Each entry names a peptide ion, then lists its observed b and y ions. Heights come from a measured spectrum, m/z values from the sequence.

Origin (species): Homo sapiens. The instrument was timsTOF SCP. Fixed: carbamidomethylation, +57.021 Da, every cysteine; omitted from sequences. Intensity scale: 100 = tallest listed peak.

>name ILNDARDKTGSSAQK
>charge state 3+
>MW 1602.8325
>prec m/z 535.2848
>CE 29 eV
|M/Z|Rel. Int.|ion|
|:-:|:-:|:-:|
|227.175|35|b2|
|346.208|24|y3|
|520.273|49|y5|
|574.805|100|y11^2+|
|577.294|11|y6|
|678.342|10|y7|
|683.383|11|b6|
|689.339|5|y13^2+|
|729.371|43|b14^2+|
|745.882|54|y14^2+|
END

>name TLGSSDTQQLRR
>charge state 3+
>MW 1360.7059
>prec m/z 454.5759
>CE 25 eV
|M/Z|Rel. Int.|ion|
|:-:|:-:|:-:|
|401.238|35|y6^2+|
|444.304|19|y3|
|458.752|32|y7^2+|
|502.268|16|y8^2+|
|545.784|24|y9^2+|
|572.363|5|y4|
|574.294|100|y10^2+|
|630.836|20|y11^2+|
|700.421|9|y5|
|916.496|6|y7|
END

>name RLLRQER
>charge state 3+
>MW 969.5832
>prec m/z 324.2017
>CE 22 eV
|M/Z|Rel. Int.|ion|
|:-:|:-:|:-:|
|270.192|61|b2|
|304.162|19|y2|
|334.222|91|b5^2+|
|351.206|53|y5^2+|
|383.277|38|b3|
|398.743|100|b6^2+|
|407.748|90|y6^2+|
|432.220|26|y3|
|701.405|42|y5|
END

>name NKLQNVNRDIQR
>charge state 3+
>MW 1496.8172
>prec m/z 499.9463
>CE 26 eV
|M/Z|Rel. Int.|ion|
|:-:|:-:|:-:|
|243.145|17|b2|
|356.229|38|b3|
|401.220|23|y6^2+|
|416.262|23|y3|
|450.754|26|y7^2+|
|507.776|24|y8^2+|
|531.289|13|y4|
|571.805|18|y9^2+|
|598.331|18|b5|
|628.347|100|y10^2+|
|692.394|26|y11^2+|
|697.399|28|b6|
END

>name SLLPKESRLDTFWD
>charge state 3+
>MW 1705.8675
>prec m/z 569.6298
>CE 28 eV
|M/Z|Rel. Int.|ion|
|:-:|:-:|:-:|
|314.207|25|b3|
|320.124|100|y2|
|411.260|10|b4|
|570.325|40|b10^2+|
|620.848|65|b11^2+|
|668.398|31|b6|
|694.383|65|b12^2+|
|697.341|27|y11^2+|
|753.883|29|y12^2+|
|787.422|40|b13^2+|
|1024.615|13|b9|
|1168.527|10|y9|
|1240.690|28|b11|
|1387.758|12|b12|
END

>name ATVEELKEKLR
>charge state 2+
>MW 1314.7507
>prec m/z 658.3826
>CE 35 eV
|M/Z|Rel. Int.|ion|
|:-:|:-:|:-:|
|401.203|66|b4|
|416.298|100|y3|
|530.246|33|b5|
|545.341|84|y4|
|643.330|27|b6|
|673.436|49|y5|
|786.520|95|y6|
|915.562|41|y7|
|1044.605|60|y8|
END

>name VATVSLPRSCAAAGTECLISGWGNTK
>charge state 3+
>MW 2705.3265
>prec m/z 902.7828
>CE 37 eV
|M/Z|Rel. Int.|ion|
|:-:|:-:|:-:|
|248.160|52|y2|
|272.160|53|b3|
|362.203|33|y3|
|371.229|57|b4|
|419.225|60|y4|
|458.261|36|b5|
|536.284|72|b10^2+|
|568.282|63|y10^2+|
|571.345|69|b6|
|571.803|49|b11^2+|
|605.304|67|y5|
|607.322|44|b12^2+|
|632.803|67|y11^2+|
|642.840|46|b13^2+|
|662.326|71|y6|
|671.351|9|b14^2+|
|683.327|92|y12^2+|
|711.838|52|y13^2+|
|749.358|100|y7|
|782.875|31|y15^2+|
|786.396|60|b16^2+|
|824.499|17|b8|
|862.442|35|y8|
|866.411|85|b17^2+|
|922.953|27|b18^2+|
|975.526|56|y9|
|979.495|32|b19^2+|
|1068.502|49|y20^2+|
|1071.562|21|b10|
|1135.556|20|y10|
|1142.599|23|b11|
|1218.094|33|y23^2+|
END

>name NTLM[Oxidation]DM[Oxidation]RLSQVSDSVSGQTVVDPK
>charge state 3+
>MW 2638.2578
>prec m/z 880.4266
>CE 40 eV
|M/Z|Rel. Int.|ion|
|:-:|:-:|:-:|
|216.098|21|b2|
|244.166|59|y2|
|329.182|23|b3|
|359.193|44|y3|
|458.261|40|y4|
|476.217|54|b4|
|547.752|100|b9^2+|
|557.329|81|y5|
|591.244|42|b5|
|611.781|24|b10^2+|
|658.377|42|y6|
|659.828|34|y13^2+|
|661.316|63|b11^2+|
|762.345|48|b13^2+|
|786.436|37|y7|
|805.861|59|b14^2+|
|843.457|45|y8|
|873.449|55|y17^2+|
|894.381|35|b7|
|930.489|29|y9|
|991.451|16|b18^2+|
|1007.465|43|b8|
|1029.557|23|y10|
|1156.049|45|y21^2+|
|1318.649|37|y13|
|1321.624|52|b11|
END